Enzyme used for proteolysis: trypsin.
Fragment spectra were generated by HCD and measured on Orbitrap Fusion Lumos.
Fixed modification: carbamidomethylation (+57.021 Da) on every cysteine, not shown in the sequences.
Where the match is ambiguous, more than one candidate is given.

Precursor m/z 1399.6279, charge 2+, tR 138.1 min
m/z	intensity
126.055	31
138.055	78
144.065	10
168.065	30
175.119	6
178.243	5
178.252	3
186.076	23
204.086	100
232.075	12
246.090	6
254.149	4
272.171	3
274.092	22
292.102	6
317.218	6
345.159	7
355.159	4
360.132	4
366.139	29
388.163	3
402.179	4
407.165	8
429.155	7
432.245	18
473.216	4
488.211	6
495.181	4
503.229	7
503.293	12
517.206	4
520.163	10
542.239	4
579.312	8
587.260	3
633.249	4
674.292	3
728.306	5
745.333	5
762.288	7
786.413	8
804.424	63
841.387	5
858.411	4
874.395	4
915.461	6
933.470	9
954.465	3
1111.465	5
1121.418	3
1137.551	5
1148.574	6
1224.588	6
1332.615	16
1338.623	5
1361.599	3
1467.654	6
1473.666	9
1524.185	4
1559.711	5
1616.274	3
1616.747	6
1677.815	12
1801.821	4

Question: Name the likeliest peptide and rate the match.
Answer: NMNCIEMGGNPLENSGFEPGAFDGLK 90%

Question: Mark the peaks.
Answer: 317.218 is y3, 432.245 is y4, 579.312 is y5, 804.424 is y8, 933.470 is y9, 1137.551 is y11, 1224.588 is y12, 1338.623 is y13, 1677.815 is y16, 246.090 is b2, 360.132 is b3, 520.163 is b4, 633.249 is b5, 762.288 is b6, 1121.418 is b10, 786.413 is y8-18, 915.461 is y9-18, 355.159 is int. EPGA, 388.163 is int. NCI, 488.211 is int. PGAFD, 517.206 is int. NCIE